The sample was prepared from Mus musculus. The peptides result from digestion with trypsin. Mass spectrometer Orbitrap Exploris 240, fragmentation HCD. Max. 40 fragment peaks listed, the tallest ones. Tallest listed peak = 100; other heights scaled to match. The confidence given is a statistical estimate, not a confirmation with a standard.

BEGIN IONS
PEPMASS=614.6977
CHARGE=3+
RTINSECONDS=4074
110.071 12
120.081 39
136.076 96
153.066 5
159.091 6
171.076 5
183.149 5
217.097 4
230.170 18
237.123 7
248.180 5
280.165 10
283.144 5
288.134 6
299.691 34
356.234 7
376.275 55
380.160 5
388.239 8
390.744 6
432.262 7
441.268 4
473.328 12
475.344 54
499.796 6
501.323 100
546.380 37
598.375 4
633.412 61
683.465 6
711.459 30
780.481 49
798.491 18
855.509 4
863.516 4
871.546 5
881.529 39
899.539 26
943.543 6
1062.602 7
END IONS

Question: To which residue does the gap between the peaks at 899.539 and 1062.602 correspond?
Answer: The residue matching the gap of 163.063 is tyrosine (Y), residue mass 163.063.

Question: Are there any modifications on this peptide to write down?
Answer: Yes. Present: a TMT 6/10/11-plex tag on the N-terminus and a TMT 6/10/11-plex tag on K13.

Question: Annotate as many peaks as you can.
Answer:
- y1 +K(+229.16), 376.275
- y2 +V, 475.344
- y3 +A, 546.380
- y4 +S, 633.412
- y5 +F, 780.481
- y5++, 390.744
- y6 +Y, 943.543
- b2 +(+229.16)-TG, 388.239
- b3 +L, 501.323
- b4 +P, 598.375
- b5 +L, 711.459
- b6 +S, 798.491
- b7 +T, 899.539
- b8 +Y, 1062.602
- b7-H2O, 881.529
- a3, 473.328
- a5, 683.465
- a7, 871.546
- imm(F), 120.081
- imm(Y), 136.076
- tag ion, 230.170

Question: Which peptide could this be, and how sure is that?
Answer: (+229.16)-TGLPLSTYFSAVK(+229.16) (90%) or (+229.16)-TGLPISTYFSAVK(+229.16) (10%)
The sequence fits with Ile and with Leu.